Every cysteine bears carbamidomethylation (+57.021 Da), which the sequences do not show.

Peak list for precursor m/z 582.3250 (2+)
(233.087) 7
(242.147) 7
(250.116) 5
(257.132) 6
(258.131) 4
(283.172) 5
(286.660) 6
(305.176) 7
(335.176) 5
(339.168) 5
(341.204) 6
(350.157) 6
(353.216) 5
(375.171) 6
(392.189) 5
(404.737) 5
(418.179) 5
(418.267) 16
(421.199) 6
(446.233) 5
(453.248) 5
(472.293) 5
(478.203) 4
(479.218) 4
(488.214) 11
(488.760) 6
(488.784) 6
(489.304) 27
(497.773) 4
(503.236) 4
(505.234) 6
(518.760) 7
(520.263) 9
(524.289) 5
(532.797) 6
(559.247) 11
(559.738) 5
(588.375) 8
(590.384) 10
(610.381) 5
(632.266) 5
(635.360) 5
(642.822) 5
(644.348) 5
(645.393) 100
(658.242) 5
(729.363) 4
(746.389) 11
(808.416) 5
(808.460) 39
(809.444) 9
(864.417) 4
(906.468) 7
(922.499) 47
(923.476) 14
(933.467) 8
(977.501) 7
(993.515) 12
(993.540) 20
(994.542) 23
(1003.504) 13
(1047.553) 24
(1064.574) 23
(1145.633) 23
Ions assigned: 418.267 y4, 489.304 y5 +A, 588.375 y6 +V, 645.393 y7 +G, 808.460 y8 +Y, 404.737 y8 2+, 922.499 y9 +N, 993.540 y10 +A, 1064.574 y11 +A, 532.797 y11 2+, 242.147 b3 +VAA, 746.389 b8, 453.248 y9-NH3 2+, 488.760 y10-NH3 2+, 1047.553 y11-NH3, 339.168 b4-NH3, 559.247 b6-NH3, 729.363 b8-NH3, 994.542 y10 M+1
Likeliest peptide: VAANYGVALGTK 99%
PTMs: none
Elemental formula: C52H86N14O16
Mass error: +0.7 ppm
Bonds covered: 8 of 11
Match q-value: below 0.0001
Species: Flavobacterium johnsoniae
Residues whose order the peaks leave open: L9-K12

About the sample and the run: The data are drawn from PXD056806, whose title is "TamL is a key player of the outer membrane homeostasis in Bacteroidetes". Sample origin: Flavobacterium johnsoniae. Sample conditions: medium: CYE medium. The protease here was trypsin. The spectra were recorded on timsTOF Pro.